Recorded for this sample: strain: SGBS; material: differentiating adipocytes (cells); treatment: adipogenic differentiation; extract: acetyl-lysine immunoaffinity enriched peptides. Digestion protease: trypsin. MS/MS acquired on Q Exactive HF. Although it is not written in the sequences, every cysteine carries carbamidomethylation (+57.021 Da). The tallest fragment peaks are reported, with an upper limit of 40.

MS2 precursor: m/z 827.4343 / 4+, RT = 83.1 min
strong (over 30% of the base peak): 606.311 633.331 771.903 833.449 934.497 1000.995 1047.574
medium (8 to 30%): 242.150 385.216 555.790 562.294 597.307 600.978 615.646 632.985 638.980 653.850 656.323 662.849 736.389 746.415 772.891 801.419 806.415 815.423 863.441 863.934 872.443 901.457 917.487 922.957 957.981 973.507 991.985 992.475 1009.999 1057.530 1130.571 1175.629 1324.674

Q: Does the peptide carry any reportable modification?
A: Yes (acetylation on K4).

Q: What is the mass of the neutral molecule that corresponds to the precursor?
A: 3305.708 Da, i.e. (m/z − 1.00728) × 4.

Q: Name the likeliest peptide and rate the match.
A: RLDK(+42.01)FAAEHTIFASNTSSLQITSIANATTR, 0.99

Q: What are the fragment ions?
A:
- y9, 934.50
- y6, 633.33
- y8, 833.45
- b18-H2O++, 1001.00
- y10, 1047.57
- b10++, 606.31
- b13++, 771.90
- b12++, 736.39
- b11++, 662.85
- y7, 746.42
- y5, 562.29
- b15++, 872.44
- y11, 1175.63
- b20++, 1130.57
- b14-H2O++, 806.42
- b16+++, 615.65
- int. LQ, 242.15
- b11-H2O++, 653.85
- b10-H2O++, 597.31
- b17-NH3++, 957.98
- b14++, 815.42
- b15-NH3++, 863.93
- b8, 973.51
- b16++, 922.96
- b18++, 1010.00
- b3, 385.22
- b9++, 555.79
- b19-H2O++, 1057.53
- b15-H2O++, 863.44